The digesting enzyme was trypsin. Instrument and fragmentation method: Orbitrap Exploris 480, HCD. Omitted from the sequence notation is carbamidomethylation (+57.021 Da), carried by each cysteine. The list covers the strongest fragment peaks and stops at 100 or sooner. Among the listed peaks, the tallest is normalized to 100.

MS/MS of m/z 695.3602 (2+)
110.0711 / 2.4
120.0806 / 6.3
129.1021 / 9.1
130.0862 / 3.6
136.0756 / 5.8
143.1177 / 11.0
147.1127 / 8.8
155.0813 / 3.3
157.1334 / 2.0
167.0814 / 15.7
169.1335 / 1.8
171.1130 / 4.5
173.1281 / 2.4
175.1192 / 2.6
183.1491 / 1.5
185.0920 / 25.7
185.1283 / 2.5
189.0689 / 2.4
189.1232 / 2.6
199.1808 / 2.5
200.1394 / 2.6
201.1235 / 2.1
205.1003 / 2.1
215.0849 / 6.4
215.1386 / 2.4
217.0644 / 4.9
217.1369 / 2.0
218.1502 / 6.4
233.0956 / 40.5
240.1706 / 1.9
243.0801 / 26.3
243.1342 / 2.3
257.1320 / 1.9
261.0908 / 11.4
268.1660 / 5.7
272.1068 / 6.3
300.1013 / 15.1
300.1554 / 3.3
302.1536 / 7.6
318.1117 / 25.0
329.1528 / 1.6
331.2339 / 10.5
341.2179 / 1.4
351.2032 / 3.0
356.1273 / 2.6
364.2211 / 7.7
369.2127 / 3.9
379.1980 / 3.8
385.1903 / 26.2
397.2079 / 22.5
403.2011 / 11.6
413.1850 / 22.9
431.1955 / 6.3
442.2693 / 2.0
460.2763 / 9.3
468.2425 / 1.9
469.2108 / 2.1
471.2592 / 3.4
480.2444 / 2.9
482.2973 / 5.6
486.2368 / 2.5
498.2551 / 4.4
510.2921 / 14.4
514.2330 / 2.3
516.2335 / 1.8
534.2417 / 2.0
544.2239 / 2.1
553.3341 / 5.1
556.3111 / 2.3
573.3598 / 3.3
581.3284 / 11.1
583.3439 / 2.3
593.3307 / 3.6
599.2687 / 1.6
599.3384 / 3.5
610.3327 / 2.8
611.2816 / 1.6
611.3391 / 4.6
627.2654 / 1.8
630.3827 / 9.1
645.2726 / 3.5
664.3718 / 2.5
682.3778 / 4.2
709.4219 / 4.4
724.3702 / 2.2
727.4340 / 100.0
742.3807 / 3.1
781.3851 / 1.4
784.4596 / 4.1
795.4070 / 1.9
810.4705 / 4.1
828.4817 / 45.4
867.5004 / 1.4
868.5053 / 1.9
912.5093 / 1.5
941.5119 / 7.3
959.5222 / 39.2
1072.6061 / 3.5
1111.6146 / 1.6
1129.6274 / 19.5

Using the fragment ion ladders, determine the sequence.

A neutral mass of 1388.706 Da follows from the precursor at m/z 695.3602 with charge 2+.

We read the y series from the C-terminus, starting from water plus a proton (19.018):
y1 147.1127: +128.0949 = K
y2 218.1502: +71.0375 = A
y3 331.2339: +113.0837 = L/I
y4 460.2763: +129.0424 = E
y5 573.3598: +113.0835 = L/I
y6 630.3827: +57.0229 = G
y7 727.4340: +97.0513 = P
y8 828.4817: +101.0477 = T
y9 959.5222: +131.0405 = M
y10 1072.6061: +113.0839 = L/I
y11 1129.6274: +57.0213 = G
Interval from the last y ion to the full peptide (MH+): 260.09 = a gap consistent with E + M

b ions in order from the N-terminus, measured from a proton (1.007):
b2 261.0908: +260.0835 = a gap consistent with E + M
b3 318.1117: +57.0209 = G
b4 431.1955: +113.0838 = L/I

Putting the steps together: {260.0835}GLMTPGLELAK. This is not a full sequence. Mass does not tell L from I, so L stands for either.

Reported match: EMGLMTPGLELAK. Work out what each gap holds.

260.0835: EM, 260.083 by calculation
Whole peptide: calculated 1388.704 Da, measured 1388.706.

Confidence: 0.99
Fragment ions:
147.1127	y1
218.1502	y2
331.2339	y3
460.2763	y4
573.3598	y5
630.3827	y6
727.4340	y7
364.2211	y7(2+)
828.4817	y8
959.5222	y9
1072.6061	y10
1129.6274	y11
261.0908	b2
318.1117	b3
431.1955	b4
129.1021	y1-18
130.0862	y1-17
200.1394	y2-18
201.1235	y2-17
442.2693	y4-18
709.4219	y7-18
810.4705	y8-18
941.5119	y9-18
471.2592	y9-18(2+)
1111.6146	y11-18
556.3111	y11-18(2+)
243.0801	b2-18
300.1013	b3-18
413.1850	b4-18
544.2239	b5-18
645.2726	b6-18
233.0956	a2
403.2011	a4
143.1177	internal-GL-28
155.0813	internal-PG
157.1334	internal-LA-28
171.1130	internal-GL
185.1283	internal-LA
189.0689	internal-MG
215.1386	internal-LE-28
243.1342	internal-LE
268.1660	internal-PGL
300.1554	internal-GLE
302.1536	internal-MGL
369.2127	internal-TPGL
397.2079	internal-PGLE
510.2921	internal-PGLEL
581.3284	internal-PGLELA